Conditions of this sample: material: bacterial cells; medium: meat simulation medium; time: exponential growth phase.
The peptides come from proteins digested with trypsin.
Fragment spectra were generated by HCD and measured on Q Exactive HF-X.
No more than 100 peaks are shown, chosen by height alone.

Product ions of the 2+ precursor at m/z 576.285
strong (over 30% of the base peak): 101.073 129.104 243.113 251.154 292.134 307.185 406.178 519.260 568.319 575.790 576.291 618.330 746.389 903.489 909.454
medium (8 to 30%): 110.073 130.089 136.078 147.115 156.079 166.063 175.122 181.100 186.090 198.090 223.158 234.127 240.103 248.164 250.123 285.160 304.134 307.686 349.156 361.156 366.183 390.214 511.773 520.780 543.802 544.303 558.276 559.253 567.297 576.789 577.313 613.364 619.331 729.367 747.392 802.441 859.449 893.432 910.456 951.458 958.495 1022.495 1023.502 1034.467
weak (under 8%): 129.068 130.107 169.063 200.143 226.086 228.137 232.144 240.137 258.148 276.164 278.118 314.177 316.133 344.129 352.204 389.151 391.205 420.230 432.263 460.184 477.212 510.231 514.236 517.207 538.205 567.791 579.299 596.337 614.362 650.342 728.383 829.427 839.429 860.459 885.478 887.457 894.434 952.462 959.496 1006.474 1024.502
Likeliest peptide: (cam)-ANYQVENTR
Probability: 0.85
Lower-ranked matches: none close
Mods: carbamidomethylation on the N-terminus
Elemental formula: C47H74N16O18
Calculated monoisotopic mass: 1150.5367 Da
Cleavages seen: 7 of 8
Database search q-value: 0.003
Protein: DNA-directed RNA polymerase subunit alpha (rpoA, A0A1D2KUK9)
Species: Brochothrix thermosphacta
Marked peaks: 101.073: a1 | 129.068: b1 | 136.078: Imm-Y | 175.122: y1 | 226.086: b2-NH3 | 243.113: b2 | 389.151: b3-NH3 | 390.214: y3 | 391.205: int(YQV) | 406.178: b3 | 517.207: b4-NH3 | 519.260: y4 | 618.330: y5 | 619.331: y5 iso1 | 728.383: y6-H2O | 729.367: y6-NH3 | 746.389: y6 | 747.392: y6 iso1 | 909.454: y7 | 910.456: y7 iso1 | 1006.474: y8-NH3 | 1023.502: y8 | 1024.502: y8 iso1